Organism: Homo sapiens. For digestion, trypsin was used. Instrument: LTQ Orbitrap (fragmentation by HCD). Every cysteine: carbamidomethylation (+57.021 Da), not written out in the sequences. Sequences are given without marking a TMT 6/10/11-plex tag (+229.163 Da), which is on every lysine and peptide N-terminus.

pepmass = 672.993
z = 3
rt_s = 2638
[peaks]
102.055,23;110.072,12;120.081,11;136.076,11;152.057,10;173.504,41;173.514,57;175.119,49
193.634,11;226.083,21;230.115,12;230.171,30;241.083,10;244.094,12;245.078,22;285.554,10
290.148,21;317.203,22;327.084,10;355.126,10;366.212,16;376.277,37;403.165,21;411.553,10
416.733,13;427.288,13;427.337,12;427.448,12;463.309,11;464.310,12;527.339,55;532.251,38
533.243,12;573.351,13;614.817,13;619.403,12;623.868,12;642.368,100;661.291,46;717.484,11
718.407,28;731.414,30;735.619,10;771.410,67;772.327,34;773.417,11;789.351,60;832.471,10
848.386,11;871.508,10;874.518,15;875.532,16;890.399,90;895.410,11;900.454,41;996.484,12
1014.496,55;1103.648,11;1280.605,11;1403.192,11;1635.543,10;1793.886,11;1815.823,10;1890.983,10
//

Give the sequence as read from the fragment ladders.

Precursor at m/z 672.993 and 3+, hence neutral mass 2015.957 Da.

From the C-terminus, the y series, with water plus one proton (19.018) as its origin:
y1 175.119: +156.101 = R
y2 290.148: +115.029 = D
y4 532.251: +242.103 = a gap, perhaps N + Q
y5 661.291: +129.040 = E
y6 789.351: +128.060 = Q
y7 890.399: +101.048 = T
MH+ - last y ion: 1126.57 = unidentified residues

In the b series, reading runs from the N-terminus and begins at a proton (1.007):
b1 317.203: +316.196 = S with the terminal +229.16
b3 527.339: +210.136 = a gap, perhaps L/I + P
b4 642.368: +115.029 = D
b5 771.410: +129.042 = E
b6 900.454: +129.044 = E
b7 1014.496: +114.042 = N

b 1014.496 plus y 890.399 differs from the neutral mass plus two protons by 113.08 = L/I

Partial sequence: S(210.136 Da)DEENLTQE(242.103 Da)DR. Leu and Ile weigh the same, so both are written L.

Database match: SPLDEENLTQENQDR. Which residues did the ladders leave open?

PL weighs 210.137, for the gap of 210.136.
NQ weighs 242.102, for the gap of 242.103.
Total: 2015.960 Da calculated, 2015.957 Da from the precursor.

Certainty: confident, 99%
Peak identities: 642.368 -> b4 | 890.399 -> y7 | 771.410 -> b5 | 789.351 -> y6 | 527.339 -> b3 | 1014.496 -> b7 | 175.119 -> y1 | 661.291 -> y5 | 900.454 -> b6 | 532.251 -> y4 | 772.327 -> y6-NH3 | 230.171 -> cleaved tag | 102.055 -> imm(E) | 245.078 -> int DE | 317.203 -> b1 | 226.083 -> int EN-H2O | 290.148 -> y2 | 244.094 -> int EN | 996.484 -> b7-H2O | 230.115 -> int TQ